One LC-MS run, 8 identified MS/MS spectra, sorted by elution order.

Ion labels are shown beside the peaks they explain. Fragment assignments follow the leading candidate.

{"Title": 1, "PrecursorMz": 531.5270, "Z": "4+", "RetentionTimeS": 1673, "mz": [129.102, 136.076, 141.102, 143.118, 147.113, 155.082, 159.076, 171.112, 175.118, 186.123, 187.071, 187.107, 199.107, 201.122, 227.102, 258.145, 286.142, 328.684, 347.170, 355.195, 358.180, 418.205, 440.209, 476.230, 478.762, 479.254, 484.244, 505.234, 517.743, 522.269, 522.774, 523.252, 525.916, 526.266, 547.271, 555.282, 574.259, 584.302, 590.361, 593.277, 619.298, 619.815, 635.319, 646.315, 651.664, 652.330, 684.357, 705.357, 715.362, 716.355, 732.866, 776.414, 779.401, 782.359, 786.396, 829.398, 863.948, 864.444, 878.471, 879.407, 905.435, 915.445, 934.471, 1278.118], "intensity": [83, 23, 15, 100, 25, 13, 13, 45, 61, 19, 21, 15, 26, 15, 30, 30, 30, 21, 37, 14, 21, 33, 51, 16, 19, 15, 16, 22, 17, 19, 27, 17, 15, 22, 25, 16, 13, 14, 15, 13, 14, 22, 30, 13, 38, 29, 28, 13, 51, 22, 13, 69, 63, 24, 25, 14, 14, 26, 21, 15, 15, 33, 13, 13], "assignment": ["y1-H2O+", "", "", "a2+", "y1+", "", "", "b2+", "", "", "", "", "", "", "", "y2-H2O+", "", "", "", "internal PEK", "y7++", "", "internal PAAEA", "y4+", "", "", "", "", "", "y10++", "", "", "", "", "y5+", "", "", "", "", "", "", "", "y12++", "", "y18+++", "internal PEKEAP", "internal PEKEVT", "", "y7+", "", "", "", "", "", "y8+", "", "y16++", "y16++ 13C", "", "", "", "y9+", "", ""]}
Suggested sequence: AVPEKEVTPEKEAPAAEAEK
How sure: confident
Could also be: -
Calculated monoisotopic mass: 2122.0794 Da; Error: -0.2 ppm; Backbone bonds with an ion: 10 of 19; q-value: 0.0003; Measured neutral mass: 2122.079 Da

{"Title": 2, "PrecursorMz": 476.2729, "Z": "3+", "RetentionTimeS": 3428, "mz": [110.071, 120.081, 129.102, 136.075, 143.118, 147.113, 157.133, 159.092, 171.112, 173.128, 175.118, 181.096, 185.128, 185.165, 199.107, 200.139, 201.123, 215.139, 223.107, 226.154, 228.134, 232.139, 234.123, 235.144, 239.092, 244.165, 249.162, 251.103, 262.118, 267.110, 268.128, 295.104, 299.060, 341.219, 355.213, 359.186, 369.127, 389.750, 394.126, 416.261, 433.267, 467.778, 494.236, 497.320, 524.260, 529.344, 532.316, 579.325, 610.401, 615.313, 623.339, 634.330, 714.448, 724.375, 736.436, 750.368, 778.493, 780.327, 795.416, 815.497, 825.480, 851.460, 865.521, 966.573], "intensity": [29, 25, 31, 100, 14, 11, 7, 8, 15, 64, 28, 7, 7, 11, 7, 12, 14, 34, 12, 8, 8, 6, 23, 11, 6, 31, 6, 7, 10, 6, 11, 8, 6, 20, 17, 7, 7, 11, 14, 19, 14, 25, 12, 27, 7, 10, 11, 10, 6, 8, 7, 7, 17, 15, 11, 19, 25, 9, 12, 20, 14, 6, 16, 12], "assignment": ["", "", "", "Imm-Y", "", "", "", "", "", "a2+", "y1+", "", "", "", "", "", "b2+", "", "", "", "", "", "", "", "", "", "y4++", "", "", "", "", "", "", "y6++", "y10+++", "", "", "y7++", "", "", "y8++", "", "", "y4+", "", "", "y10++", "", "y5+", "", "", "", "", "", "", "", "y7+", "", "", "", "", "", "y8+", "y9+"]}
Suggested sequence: LSYPTSPALPKPR
How sure: confident
Could also be: -
Calculated monoisotopic mass: 1425.7980 Da; Error: -0.8 ppm; Backbone bonds with an ion: 9 of 12; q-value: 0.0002; Measured neutral mass: 1425.797 Da

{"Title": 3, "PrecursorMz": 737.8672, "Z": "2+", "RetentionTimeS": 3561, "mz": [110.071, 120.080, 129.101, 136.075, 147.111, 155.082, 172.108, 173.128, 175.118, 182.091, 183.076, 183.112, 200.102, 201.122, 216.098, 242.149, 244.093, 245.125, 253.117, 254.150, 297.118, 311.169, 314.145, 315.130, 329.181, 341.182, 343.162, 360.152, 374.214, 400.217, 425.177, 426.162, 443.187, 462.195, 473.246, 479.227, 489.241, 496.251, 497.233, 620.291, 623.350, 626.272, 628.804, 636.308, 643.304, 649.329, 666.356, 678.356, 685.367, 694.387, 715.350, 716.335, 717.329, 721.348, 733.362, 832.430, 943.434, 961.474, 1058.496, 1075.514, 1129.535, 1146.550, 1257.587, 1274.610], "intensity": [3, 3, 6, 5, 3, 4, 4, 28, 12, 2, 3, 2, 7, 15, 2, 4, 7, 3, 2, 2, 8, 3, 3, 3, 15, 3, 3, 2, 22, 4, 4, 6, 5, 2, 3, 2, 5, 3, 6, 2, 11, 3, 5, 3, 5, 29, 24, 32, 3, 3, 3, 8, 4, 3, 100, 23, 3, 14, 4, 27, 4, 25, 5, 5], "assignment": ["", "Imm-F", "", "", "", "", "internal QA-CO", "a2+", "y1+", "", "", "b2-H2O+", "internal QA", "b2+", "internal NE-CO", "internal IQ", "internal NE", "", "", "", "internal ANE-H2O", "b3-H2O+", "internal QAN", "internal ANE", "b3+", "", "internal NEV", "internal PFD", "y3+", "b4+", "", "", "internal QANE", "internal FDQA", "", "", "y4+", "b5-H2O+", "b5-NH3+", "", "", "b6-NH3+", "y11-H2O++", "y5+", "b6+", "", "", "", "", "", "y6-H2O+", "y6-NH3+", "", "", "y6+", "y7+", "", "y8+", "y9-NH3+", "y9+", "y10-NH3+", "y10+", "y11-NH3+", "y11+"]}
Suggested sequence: SIQANEVPFDQAR
How sure: confident
Could also be: -
Calculated monoisotopic mass: 1473.7212 Da; Error: -0.9 ppm; Backbone bonds with an ion: 10 of 12; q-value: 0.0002; Measured neutral mass: 1473.720 Da

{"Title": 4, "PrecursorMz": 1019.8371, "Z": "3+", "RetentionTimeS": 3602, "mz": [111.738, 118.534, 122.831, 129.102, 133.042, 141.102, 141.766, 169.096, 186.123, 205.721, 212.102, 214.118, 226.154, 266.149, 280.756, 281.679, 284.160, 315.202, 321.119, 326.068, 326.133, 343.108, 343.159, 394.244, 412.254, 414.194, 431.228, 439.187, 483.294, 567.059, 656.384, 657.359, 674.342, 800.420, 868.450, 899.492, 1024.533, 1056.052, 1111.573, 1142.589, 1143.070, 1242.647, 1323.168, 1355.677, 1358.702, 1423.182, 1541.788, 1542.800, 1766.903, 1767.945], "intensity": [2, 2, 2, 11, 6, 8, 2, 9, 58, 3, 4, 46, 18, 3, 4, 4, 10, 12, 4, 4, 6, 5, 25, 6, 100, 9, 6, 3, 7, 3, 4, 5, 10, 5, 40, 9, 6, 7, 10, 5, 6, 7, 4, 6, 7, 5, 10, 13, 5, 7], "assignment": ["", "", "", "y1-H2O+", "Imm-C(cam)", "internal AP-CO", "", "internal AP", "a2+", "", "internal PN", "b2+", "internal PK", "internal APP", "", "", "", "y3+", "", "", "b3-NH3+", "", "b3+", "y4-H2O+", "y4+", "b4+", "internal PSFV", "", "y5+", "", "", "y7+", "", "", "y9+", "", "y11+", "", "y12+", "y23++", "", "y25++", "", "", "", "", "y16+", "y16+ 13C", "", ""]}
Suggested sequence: NVEAC(cam)SLSSSQQPKPSFVSGVPNSSAPPAK
How sure: probable
Could also be: -
Calculated monoisotopic mass: 3056.4873 Da; Error: +0.7 ppm; Backbone bonds with an ion: 13 of 29; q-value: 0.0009; Measured neutral mass: 3056.489 Da

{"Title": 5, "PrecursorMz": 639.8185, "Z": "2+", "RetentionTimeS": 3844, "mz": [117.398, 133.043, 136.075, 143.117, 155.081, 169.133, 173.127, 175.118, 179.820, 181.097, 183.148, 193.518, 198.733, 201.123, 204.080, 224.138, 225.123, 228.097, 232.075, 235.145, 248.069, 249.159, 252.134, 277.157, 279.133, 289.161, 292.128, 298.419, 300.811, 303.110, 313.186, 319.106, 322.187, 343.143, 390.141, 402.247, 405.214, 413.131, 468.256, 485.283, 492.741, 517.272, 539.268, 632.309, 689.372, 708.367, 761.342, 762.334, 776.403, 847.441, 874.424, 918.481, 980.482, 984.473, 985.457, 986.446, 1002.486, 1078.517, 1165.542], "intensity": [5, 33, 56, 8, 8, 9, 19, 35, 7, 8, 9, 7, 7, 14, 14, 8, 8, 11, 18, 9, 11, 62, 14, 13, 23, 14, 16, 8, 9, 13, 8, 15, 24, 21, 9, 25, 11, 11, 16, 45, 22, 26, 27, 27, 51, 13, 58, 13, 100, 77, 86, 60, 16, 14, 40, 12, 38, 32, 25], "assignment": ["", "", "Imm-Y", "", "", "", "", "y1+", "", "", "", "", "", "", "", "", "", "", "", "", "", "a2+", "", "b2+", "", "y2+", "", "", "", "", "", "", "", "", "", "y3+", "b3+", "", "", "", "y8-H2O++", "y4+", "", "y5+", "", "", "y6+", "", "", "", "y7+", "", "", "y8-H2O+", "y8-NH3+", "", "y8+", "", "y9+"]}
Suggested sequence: IYQLEDDLNR
How sure: confident
Could also be: -
Calculated monoisotopic mass: 1277.6252 Da; Error: -2.1 ppm; Backbone bonds with an ion: 9 of 9; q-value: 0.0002; Measured neutral mass: 1277.622 Da

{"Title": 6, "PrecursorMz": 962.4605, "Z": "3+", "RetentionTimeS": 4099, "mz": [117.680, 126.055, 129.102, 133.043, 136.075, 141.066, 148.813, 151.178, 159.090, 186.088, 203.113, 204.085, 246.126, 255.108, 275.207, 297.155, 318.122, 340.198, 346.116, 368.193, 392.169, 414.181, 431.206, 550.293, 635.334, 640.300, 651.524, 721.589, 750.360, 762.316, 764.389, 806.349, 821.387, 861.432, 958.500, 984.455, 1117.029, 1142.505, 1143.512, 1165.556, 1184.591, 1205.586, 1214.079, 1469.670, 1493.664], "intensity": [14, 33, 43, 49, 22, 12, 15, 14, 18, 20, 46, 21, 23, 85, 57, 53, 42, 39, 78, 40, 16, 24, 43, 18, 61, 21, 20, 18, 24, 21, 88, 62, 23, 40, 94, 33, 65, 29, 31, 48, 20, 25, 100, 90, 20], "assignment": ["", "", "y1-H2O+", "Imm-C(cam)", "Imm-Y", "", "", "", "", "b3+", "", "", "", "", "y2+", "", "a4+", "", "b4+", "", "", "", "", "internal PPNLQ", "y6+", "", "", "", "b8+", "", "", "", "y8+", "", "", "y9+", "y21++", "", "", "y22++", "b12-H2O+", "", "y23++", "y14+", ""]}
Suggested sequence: GGAC(cam)IPPPPNLQVDPETGTYADGSTDKK
How sure: probable
Could also be: -
Calculated monoisotopic mass: 2884.3549 Da; Error: +1.7 ppm; Backbone bonds with an ion: 11 of 27; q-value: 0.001; Species: Arabidopsis thaliana; Measured neutral mass: 2884.360 Da

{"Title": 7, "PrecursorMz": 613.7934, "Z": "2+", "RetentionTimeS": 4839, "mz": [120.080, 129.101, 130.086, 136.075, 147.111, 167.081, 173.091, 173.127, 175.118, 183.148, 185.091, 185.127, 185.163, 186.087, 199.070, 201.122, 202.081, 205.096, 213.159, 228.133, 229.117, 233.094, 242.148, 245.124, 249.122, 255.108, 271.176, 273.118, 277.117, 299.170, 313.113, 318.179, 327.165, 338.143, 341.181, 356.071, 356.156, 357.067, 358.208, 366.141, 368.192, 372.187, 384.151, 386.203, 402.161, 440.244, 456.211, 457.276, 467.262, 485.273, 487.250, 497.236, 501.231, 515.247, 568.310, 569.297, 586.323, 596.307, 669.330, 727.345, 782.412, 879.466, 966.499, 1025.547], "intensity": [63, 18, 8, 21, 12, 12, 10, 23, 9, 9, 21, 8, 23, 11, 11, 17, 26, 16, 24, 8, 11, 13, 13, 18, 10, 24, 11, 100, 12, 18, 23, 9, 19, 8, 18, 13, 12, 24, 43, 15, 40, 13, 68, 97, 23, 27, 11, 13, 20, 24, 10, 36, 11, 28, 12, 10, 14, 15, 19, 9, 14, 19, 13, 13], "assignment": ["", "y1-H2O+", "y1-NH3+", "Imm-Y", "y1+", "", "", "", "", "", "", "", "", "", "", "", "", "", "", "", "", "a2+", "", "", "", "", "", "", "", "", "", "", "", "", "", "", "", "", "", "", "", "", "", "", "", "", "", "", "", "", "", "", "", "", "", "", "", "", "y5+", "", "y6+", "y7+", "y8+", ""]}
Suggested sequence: EMSPLYEMVK
How sure: probable
Could also be: -
Calculated monoisotopic mass: 1225.5723 Da; Error: -0.0 ppm; Backbone bonds with an ion: 5 of 9; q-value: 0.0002; Measured neutral mass: 1225.572 Da

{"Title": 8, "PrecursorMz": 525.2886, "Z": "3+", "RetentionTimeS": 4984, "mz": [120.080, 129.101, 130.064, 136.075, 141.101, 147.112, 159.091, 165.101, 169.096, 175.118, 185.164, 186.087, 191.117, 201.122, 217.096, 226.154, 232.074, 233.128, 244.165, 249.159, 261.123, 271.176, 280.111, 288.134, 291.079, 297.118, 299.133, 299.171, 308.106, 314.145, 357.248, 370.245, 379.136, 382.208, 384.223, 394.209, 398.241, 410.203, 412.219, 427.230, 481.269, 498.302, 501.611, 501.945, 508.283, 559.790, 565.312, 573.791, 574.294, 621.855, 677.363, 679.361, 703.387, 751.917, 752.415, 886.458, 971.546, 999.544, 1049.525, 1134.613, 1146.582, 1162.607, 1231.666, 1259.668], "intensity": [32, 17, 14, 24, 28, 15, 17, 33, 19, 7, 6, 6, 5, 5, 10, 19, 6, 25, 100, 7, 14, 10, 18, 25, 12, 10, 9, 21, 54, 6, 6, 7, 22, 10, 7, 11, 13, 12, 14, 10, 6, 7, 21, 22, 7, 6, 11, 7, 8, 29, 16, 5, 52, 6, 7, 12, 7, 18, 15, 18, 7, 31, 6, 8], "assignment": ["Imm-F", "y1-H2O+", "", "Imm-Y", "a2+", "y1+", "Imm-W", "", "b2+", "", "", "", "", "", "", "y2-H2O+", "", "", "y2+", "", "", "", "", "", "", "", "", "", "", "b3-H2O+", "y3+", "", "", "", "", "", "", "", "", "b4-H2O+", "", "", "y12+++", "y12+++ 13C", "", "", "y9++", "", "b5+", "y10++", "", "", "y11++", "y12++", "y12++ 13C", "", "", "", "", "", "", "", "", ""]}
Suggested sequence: APYLERPGFWLPK
How sure: confident
Could also be: -
Calculated monoisotopic mass: 1572.8453 Da; Error: -0.8 ppm; Backbone bonds with an ion: 8 of 12; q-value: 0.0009; Measured neutral mass: 1572.844 Da

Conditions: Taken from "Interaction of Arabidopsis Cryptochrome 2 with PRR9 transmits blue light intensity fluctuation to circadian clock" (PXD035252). Organism: Arabidopsis thaliana. Sample conditions: genotype: PRR9:PRR9-GFP transgenic; material: seedlings; treatment: blue light 40 µmol m-2 s-1; time: 5 h blue light from ZT0 (ZT5); medium: MS medium with 3% sucrose; extract: GFP-Trap immunoprecipitation of PRR9-GFP, on-bead trypsin digest. Enzyme used for proteolysis: trypsin. Acquisition: HCD on Orbitrap Fusion Lumos.